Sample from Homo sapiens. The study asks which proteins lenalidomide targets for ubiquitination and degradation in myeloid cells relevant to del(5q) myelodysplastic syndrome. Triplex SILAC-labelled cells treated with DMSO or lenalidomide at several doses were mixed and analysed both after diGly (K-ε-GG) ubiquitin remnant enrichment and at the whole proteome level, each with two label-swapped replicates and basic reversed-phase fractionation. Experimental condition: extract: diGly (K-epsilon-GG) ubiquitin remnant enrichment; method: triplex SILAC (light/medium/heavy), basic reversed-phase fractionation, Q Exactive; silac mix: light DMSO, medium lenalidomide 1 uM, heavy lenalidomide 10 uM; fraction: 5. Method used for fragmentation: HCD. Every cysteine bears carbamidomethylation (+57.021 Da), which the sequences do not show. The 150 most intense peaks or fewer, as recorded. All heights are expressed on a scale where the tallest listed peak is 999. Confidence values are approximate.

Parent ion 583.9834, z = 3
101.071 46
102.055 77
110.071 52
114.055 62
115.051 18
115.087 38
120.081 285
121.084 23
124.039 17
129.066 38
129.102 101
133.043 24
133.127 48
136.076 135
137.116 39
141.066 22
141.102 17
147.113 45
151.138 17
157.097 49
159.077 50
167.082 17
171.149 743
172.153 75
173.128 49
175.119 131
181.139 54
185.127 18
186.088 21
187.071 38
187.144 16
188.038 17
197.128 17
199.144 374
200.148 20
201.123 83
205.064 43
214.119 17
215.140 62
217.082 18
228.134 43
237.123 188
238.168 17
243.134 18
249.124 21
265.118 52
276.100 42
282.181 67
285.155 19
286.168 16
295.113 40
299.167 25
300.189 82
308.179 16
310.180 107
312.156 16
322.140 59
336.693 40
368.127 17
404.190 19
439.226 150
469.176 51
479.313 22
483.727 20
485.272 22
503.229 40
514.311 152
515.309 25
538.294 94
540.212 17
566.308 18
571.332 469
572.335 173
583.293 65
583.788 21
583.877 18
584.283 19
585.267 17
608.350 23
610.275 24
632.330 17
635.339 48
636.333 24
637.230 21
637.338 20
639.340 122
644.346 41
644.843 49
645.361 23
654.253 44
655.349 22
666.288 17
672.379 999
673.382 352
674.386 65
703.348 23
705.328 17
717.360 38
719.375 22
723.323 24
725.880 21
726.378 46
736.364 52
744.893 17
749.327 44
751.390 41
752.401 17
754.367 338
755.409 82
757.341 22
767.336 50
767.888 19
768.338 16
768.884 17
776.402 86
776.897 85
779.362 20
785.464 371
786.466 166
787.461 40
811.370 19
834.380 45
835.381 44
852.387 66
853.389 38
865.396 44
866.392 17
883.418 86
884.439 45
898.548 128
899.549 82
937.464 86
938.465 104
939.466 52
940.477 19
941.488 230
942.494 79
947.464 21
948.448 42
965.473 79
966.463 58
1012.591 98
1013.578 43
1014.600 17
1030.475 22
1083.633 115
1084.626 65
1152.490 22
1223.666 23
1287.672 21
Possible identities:
1) VVTYGM(ox)ANLLTGPKRN (prob. 0.99)
Mods: oxidation on M6
Mass error: +2.3 ppm
Share of listed intensity explained: 59%
Bonds covered: 10 of 15
Source protein: Synaptic vesicle membrane protein VAT-1 homolog (VAT1, Q99536)
Measured neutral mass: 1748.928 Da
Annotation:
115.051  y1-H2O
136.076  immonium Y
141.066  int(TG-H2O)
159.077  int(TG)
171.149  a2
172.153  a2 isotope
173.128  int(VT-CO)
186.088  int(AN)
187.144  int(LT-CO)
197.128  int(LT-H2O)
199.144  b2
200.148  b2 isotope
201.123  int(VT)
205.064  int(GM(ox))
215.140  int(LT)
228.134  int(NL)
237.123  int(TY-CO)
265.118  int(TY)
276.100  int(GM(ox)A)
282.181  b3-H2O
286.168  y5^2
300.189  b3
322.140  int(TYG)
336.693  y6^2
368.127  int(YGM(ox))
469.176  int(TYGM(ox))
514.311  y4
571.332  y5
572.335  y5 isotope
635.339  y12-H2O^2
644.346  y12^2
644.843  y12^2 isotope
655.349  y6-NH3
672.379  y6
673.382  y6 isotope
674.386  y6 2nd isotope
717.360  y13-NH3^2
725.880  y13^2
767.888  y14-NH3^2
776.402  y14^2
776.897  y14^2 isotope
785.464  y7
786.466  y7 isotope
834.380  b8-H2O
835.381  b8-H2O isotope
852.387  b8
853.389  b8 isotope
898.548  y8
899.549  y8 isotope
947.464  b9-H2O
948.448  b9-NH3
965.473  b9
1012.591  y9
1083.633  y10